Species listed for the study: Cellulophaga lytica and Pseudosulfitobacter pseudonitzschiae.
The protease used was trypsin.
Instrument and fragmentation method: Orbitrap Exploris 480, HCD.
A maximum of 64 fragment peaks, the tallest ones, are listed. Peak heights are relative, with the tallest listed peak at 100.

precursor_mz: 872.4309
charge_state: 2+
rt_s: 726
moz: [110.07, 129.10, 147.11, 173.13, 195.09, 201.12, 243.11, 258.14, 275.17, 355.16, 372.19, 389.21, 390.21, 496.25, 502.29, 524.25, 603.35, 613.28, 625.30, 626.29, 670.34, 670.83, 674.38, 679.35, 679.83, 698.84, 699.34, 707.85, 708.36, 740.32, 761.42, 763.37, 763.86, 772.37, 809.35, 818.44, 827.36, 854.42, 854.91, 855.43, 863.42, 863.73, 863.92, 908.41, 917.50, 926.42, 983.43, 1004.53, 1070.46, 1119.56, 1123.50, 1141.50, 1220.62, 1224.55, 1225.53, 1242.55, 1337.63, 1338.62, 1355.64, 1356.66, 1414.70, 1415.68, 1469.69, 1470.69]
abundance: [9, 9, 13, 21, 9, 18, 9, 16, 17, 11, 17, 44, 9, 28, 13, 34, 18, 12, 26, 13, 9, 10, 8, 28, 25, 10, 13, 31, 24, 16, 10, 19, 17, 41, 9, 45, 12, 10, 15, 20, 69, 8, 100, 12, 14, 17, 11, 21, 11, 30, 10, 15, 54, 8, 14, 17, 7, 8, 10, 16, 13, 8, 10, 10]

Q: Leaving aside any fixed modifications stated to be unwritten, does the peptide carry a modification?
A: No reportable modification.

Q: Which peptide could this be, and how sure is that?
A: TVEGHTDSVGSATLNQK
Estimated probability: 99%
Alternatives: n/a

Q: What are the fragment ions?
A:
863.92 → precursor-NH3++
863.42 → precursor-H2O++
1220.62 → y12+
818.44 → y8+
389.21 → y3+
772.37 → y15++
524.25 → b5+
707.85 → y14++
1119.56 → y11+
679.35 → y13++
496.25 → a5+
625.30 → b6+
1004.53 → y10+
173.13 → a2+
763.37 → y15-H2O++
603.35 → y5+
201.12 → b2+
1242.55 → b13+
926.42 → b9+
763.86 → y15-NH3++
372.19 → y3-NH3+
275.17 → y2+
740.32 → b7+
258.14 → y2-NH3+
1141.50 → b12+
917.50 → y9+
699.34 → y14-NH3++
1414.70 → y14+
502.29 → y4+
147.11 → y1+
827.36 → b8+
908.41 → b9-H2O+
1070.46 → b11+
983.43 → b10+
1123.50 → b12-H2O+
1355.64 → b14+
670.83 → y13-NH3++
761.42 → y7+
698.84 → y14-H2O++
1470.69 → b15+ 13C
1469.69 → b15+
195.09 → internal GH
243.11 → internal NQ
110.07 → Imm-H
670.34 → y13-H2O++
809.35 → b8-H2O+
129.10 → y1-H2O+
1224.55 → b13-H2O+
674.38 → y6+
1337.63 → b14-H2O+

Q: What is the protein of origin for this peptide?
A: OmpA/MotB domain protein (Celly_1243, F0RGP2, Cellulophaga lytica), residues 381 to 397.

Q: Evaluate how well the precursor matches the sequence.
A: Against the calculated m/z of 872.4290, the error is +2.1 ppm.

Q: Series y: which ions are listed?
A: y1, y2, y3, y4, y5, y6, y7, y8, y9, y10, y11, y12, y13, y14 and y15.